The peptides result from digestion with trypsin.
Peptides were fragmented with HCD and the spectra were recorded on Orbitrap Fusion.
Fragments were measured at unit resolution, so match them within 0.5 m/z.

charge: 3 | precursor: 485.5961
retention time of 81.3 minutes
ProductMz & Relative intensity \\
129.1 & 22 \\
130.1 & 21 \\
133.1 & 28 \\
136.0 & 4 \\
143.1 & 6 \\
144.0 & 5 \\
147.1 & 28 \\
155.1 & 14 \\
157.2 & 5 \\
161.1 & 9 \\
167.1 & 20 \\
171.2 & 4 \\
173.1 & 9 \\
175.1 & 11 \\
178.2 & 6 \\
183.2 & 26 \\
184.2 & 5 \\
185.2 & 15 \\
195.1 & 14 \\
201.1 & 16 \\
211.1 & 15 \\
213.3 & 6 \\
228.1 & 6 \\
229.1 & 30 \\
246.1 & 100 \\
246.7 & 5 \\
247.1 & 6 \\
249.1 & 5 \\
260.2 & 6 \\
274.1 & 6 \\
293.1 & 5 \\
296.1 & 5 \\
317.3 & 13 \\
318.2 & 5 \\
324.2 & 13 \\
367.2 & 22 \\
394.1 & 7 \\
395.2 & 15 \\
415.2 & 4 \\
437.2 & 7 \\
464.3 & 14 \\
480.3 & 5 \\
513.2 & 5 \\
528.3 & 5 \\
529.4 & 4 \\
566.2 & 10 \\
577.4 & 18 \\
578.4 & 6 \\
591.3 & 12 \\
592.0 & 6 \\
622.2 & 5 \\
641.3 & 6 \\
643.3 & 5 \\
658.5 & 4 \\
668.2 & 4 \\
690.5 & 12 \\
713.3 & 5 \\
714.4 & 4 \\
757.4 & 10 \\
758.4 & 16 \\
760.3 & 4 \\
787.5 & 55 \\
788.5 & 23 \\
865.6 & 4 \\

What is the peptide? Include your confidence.
C[+57.0215]LAEGHPIIFGLK
Chance of being right: 0.99
Lower-ranked matches: none in contention

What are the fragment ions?
147.1: y1 | 260.2: y2 | 317.3: y3 | 464.3: y4 | 577.4: y5 | 690.5: y6 | 787.5: y7 | 591.3: y11^2+ | 274.1: b2 | 173.1: b3^2+ | 129.1: y1-H2O | 513.2: b5-H2O | 133.1: a1 | 246.1: a2 | 578.4: y5 13C | 788.5: y7 13C

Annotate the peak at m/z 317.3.
At m/z 317.3 the ion is y3, which denotes the last 3 residues (GLK), charge 1+.

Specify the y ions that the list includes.
y1, y2, y3, y4, y5, y6, y7 and y11.

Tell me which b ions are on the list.
b2 and b3.

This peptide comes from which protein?
EF-hand domain-containing protein (AB1Y20_014568, A0AB34IB69), residues 299 to 311 (other genes whose proteins hold it: 1).